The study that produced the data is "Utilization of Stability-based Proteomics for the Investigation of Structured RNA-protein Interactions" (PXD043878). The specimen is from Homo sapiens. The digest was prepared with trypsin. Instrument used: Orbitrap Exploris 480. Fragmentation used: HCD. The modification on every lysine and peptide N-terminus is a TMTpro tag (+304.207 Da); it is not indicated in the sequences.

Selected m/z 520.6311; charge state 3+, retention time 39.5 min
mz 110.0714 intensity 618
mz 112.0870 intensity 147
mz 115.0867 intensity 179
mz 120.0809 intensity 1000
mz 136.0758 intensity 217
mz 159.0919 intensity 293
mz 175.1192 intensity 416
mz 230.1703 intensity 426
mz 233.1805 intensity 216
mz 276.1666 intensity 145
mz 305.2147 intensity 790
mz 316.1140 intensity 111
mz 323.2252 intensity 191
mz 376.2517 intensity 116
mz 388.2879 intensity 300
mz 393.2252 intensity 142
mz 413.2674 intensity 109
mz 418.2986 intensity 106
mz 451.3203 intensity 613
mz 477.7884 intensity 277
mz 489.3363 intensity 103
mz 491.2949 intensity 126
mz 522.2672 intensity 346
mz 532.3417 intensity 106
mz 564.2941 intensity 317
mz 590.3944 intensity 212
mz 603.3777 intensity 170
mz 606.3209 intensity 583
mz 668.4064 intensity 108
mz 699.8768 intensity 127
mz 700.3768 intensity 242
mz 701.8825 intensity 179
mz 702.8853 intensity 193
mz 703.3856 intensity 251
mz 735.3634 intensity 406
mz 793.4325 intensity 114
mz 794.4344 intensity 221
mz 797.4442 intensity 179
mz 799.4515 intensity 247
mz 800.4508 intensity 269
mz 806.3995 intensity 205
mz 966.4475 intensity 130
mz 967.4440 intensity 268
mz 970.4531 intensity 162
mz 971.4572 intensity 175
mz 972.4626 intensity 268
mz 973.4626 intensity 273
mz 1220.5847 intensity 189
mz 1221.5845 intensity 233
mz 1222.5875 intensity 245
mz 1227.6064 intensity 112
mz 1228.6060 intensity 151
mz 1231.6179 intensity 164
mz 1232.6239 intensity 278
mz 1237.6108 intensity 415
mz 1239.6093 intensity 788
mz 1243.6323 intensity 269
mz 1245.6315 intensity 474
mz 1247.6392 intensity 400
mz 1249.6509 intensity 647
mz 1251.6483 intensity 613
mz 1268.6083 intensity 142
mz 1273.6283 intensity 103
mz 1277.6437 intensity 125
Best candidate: WDEAFRK, probability 99%
Modifications: only the fixed ones; Elemental formula: C60[13C]14H112N14[15N]4O18; Mass error: -2.5 ppm; Share of listed intensity explained: 27%; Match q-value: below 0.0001; Protein's organism: Homo sapiens; Residues whose order the peaks leave open: F5-R6
Assigned peaks: y1 451.3203, y4++ 413.2674, y5++ 477.7884, b1 491.2949, b2 606.3209, b3 735.3634, b4 806.3995, y2-NH3 590.3944, internal DEA 316.1140, imm(R-NH3) 112.0870, imm(F) 120.0809, imm(W) 159.0919, tag ion 305.2147